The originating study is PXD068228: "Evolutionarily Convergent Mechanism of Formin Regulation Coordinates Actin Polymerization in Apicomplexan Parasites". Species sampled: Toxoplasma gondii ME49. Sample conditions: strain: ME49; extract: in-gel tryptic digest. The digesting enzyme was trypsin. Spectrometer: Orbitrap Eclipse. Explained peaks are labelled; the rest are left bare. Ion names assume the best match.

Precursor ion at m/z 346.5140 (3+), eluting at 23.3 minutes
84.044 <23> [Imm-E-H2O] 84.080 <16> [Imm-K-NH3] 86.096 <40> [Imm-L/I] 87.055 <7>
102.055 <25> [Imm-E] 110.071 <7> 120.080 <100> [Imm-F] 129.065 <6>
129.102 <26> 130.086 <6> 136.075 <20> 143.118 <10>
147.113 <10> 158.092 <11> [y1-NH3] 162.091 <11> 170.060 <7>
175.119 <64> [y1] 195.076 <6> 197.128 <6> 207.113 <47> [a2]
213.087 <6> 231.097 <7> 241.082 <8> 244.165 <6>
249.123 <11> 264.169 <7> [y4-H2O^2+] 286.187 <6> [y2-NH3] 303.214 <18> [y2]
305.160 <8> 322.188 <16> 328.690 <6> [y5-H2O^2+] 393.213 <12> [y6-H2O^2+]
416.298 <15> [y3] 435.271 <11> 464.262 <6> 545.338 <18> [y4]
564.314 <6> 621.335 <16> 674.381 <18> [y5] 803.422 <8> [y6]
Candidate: SFEEELKR
Confidence: 0.99
Molecular formula: C45H72N12O16
Theoretical neutral mass: 1036.5189 Da
Error: +1.2 ppm
Bond coverage: 6 of 7
From protein: Pyruvate dehydrogenase E1 component subunit alpha (PDHE1A, S8ENF7)